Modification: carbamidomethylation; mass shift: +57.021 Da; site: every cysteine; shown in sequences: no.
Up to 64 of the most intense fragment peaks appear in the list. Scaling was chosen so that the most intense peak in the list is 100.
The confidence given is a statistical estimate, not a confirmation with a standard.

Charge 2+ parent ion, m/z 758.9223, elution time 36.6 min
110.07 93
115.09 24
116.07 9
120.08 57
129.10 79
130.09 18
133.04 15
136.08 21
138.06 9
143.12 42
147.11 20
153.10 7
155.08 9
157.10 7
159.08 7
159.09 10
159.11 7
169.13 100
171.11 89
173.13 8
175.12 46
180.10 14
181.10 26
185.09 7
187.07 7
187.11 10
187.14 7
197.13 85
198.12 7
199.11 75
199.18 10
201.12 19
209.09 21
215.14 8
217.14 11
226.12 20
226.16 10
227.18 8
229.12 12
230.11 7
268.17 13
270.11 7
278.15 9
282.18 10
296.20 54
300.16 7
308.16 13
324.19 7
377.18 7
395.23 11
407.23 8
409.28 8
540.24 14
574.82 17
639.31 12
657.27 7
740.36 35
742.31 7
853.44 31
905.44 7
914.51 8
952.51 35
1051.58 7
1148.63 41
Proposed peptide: GLPTPVVITVYSDR
Estimated confidence: almost certain, 99%
Other contenders: none
Modified residues: none
Molecular formula: C69H113N17O21
Calculated mass: 1515.8297 Da
Precursor error: +0.2 ppm
Explained intensity: 35%
Bond coverage: 11 of 13
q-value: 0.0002
Order not fixed by the main ion series: G1-L2, S12-D13
Explained peaks: 175.12 (y1), 377.18 (y3), 540.24 (y4), 639.31 (y5), 740.36 (y6), 853.44 (y7), 952.51 (y8), 1051.58 (y9), 1148.63 (y10), 574.82 (y10++), 171.11 (b2), 268.17 (b3), 153.10 (b2-H2O), 143.12 (a2), 296.20 (internal PVV), 395.23 (internal PTPV), 409.28 (internal PVVI), 136.08 (Imm-Y)

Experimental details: Proteins were subjected to digestion with trypsin. These are HCD spectra acquired on Q Exactive.